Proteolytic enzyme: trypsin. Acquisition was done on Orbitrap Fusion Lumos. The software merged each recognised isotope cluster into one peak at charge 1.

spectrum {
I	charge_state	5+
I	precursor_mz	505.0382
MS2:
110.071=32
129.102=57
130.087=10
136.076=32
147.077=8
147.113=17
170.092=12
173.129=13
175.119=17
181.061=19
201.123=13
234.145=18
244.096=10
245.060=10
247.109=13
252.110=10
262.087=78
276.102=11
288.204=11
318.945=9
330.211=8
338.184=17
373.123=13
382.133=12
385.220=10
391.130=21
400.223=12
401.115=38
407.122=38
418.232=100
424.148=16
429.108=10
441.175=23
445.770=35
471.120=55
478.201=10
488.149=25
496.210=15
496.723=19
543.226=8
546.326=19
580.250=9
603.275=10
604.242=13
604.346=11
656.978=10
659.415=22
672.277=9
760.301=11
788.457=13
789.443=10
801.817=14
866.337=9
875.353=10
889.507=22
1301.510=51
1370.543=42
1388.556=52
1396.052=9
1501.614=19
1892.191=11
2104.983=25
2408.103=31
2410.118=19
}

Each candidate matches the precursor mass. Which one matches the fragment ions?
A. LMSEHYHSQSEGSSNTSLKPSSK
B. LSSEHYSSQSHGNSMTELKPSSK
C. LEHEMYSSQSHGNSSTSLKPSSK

(B)

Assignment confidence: very high, 99%
Peak assignments: 110.071 H immonium | 129.102 y1-H2O | 130.087 y1-NH3 | 136.076 Y immonium | 147.113 y1 | 173.129 a2 | 201.123 b2 | 234.145 y2 | 330.211 y6++ | 400.223 y4-H2O | 418.232 y4 | 441.175 internal-SSEH | 546.326 y5 | 659.415 y6 | 788.457 y7 | 889.507 y8 | 1501.614 b14 | 2104.983 y19 | 2408.103 y22